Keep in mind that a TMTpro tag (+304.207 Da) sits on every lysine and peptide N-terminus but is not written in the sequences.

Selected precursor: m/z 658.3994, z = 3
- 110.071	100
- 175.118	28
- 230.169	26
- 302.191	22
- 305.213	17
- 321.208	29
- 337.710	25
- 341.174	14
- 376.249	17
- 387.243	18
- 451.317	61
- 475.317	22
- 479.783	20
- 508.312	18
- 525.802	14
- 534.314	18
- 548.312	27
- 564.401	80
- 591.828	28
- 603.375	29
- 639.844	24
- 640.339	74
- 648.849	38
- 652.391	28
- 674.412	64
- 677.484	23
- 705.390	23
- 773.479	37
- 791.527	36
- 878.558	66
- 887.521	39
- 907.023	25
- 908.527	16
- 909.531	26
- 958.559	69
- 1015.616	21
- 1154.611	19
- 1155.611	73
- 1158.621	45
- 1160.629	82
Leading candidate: AVQAVNAHSNILK
Estimated probability: 0.99
Modifications: only the fixed ones
Molecular formula: C75[13C]14H151N21[15N]4O24
Monoisotopic mass: 1972.1715 Da
Precursor error: +2.5 ppm
Share of listed intensity explained: 65%
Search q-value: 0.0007
Protein: MICOS complex subunit MIC60 (IMMT, Q16891)
Position in protein: 245-257
Precursor neutral mass: 1972.176 Da
Cleavage: one end was not made by the enzyme
Fragment ions:
- 110.071	100 <H immonium>
- 175.118	28 <none>
- 230.169	26 <none>
- 302.191	22 <none>
- 305.213	17 <intact tag>
- 321.208	29 <none>
- 337.710	25 <none>
- 341.174	14 <none>
- 376.249	17 <b1>
- 387.243	18 <none>
- 451.317	61 <y1>
- 475.317	22 <b2>
- 479.783	20 <none>
- 508.312	18 <y6²⁺>
- 525.802	14 <none>
- 534.314	18 <none>
- 548.312	27 <b8²⁺>
- 564.401	80 <y2>
- 591.828	28 <b9²⁺>
- 603.375	29 <b3>
- 639.844	24 <b10-H2O²⁺>
- 640.339	74 <b10-NH3²⁺>
- 648.849	38 <b10²⁺>
- 652.391	28 <precursor-H2O³⁺>
- 674.412	64 <b4>
- 677.484	23 <y3>
- 705.390	23 <b11²⁺>
- 773.479	37 <b5>
- 791.527	36 <y4>
- 878.558	66 <y5>
- 887.521	39 <b6>
- 907.023	25 <none>
- 908.527	16 <none>
- 909.531	26 <none>
- 958.559	69 <b7>
- 1015.616	21 <y6>
- 1154.611	19 <none>
- 1155.611	73 <none>
- 1158.621	45 <none>
- 1160.629	82 <none>

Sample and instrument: The sample is from Homo sapiens. The study asks how MEK inhibition changes the repertoire of MHC-I-presented peptides in NRAS or BRAF mutant melanoma cell lines. Quantitative immunopeptidomics, with ubiquitination and protein expression profiling, compared MEK inhibitor-treated cells with controls to find upregulated tumor antigens that can then be targeted with pMHC-specific T cell engagers and antibody drug conjugates. Recorded for this sample: strain: SK-MEL-28; material: melanoma cells. Proteins were proteolysed with trypsin. Mass spectrometer Orbitrap Exploris 480, fragmentation HCD.